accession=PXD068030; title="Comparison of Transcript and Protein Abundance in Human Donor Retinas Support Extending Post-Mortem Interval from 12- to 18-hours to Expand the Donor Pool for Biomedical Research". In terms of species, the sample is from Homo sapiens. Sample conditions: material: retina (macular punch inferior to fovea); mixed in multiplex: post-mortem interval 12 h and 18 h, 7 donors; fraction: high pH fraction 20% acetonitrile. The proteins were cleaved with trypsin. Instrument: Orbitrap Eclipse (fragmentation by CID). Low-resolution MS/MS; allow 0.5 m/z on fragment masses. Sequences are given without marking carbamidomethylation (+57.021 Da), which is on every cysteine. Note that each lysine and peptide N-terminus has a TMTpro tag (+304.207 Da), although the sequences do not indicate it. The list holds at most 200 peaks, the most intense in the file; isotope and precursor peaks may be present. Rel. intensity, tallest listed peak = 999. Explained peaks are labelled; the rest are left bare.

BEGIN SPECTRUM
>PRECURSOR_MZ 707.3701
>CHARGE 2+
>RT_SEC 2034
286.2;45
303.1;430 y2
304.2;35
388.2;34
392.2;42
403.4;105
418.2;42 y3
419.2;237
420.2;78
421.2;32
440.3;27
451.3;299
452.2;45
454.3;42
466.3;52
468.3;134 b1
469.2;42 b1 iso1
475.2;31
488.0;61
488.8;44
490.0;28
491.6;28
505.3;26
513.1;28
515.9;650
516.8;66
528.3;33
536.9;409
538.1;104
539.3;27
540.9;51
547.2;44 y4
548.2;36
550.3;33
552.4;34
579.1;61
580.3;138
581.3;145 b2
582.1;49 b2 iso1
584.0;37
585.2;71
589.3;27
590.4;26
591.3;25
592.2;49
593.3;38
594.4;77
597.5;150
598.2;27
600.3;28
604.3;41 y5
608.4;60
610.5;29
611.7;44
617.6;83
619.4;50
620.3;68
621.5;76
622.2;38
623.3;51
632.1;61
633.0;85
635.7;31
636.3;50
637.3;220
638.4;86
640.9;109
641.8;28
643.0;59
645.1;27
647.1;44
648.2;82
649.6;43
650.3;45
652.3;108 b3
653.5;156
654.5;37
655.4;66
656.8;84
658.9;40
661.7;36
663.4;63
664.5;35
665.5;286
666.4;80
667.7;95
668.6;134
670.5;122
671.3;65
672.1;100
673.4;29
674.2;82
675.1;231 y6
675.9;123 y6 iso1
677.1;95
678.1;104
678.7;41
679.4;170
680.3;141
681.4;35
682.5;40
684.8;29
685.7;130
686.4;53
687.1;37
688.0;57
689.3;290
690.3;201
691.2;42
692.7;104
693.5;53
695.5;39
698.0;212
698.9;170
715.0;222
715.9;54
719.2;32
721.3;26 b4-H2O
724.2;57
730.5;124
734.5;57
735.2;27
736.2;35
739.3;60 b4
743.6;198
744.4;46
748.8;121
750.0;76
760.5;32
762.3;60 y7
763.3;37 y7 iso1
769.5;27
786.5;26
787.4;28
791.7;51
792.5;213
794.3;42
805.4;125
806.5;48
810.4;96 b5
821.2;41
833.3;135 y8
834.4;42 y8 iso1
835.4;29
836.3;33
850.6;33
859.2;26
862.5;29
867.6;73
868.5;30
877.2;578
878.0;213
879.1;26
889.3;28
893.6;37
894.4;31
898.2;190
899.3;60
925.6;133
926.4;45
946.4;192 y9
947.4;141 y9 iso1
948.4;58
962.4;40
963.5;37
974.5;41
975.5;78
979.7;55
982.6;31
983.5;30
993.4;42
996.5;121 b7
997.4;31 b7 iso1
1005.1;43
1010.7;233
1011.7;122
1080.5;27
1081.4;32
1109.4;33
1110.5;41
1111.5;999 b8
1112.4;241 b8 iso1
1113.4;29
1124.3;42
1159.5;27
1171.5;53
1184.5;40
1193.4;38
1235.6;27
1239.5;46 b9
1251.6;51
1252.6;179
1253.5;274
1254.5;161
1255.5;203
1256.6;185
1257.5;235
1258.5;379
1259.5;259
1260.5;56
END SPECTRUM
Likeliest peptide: YLASAGEDQR - firm
Mods: only the fixed ones; Formula: C54[13C]7H97N15[15N]2O21; Calculated mass: 1412.7220 Da; Precursor mass error: +2.5 ppm; Share of listed intensity explained: 19%; Cleavages seen: 9 of 9; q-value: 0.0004; Species: Homo sapiens; Measured neutral mass: 1412.726 Da; Residues whose order the peaks leave open: none